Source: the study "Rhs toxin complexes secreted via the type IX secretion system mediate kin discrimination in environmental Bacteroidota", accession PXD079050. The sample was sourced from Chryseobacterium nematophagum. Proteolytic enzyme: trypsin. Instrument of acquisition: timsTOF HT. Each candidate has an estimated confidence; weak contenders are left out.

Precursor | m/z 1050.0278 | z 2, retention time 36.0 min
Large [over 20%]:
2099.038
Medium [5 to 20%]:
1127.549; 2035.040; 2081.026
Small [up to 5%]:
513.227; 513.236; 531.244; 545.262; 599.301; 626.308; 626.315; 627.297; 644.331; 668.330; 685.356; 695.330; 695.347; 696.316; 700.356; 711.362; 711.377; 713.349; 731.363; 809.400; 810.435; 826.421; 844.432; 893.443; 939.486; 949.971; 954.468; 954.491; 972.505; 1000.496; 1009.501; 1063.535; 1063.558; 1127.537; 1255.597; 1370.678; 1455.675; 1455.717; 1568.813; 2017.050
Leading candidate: VTDNTLSLQGMEVSM[Oxidation]TTKK - high
Modifications: oxidation on M15
Molecular formula: C86H151N23O33S2
Theoretical neutral mass: 2098.0286 Da
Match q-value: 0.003
Observed mass: 2098.041 Da
Peptide ends: one end was not made by the enzyme
Order not fixed by the main ion series: D3-T5, G10-M11, S14-K19
Assigned peaks: 711.377 y6; 810.435 y7; 939.486 y8; 1127.549 y10; 1255.597 y11; 1455.717 y13; 1568.813 y14; 949.971 y17++; 1000.496 y18++; 531.244 b5; 644.331 b6; 731.363 b7; 844.432 b8; 972.505 b9; 513.227 b5-H2O; 626.315 b6-H2O; 627.297 b6-NH3; 713.349 b7-H2O; 826.421 b8-H2O; 954.491 b9-H2O; 1370.678 b13-H2O; 2099.038 precursor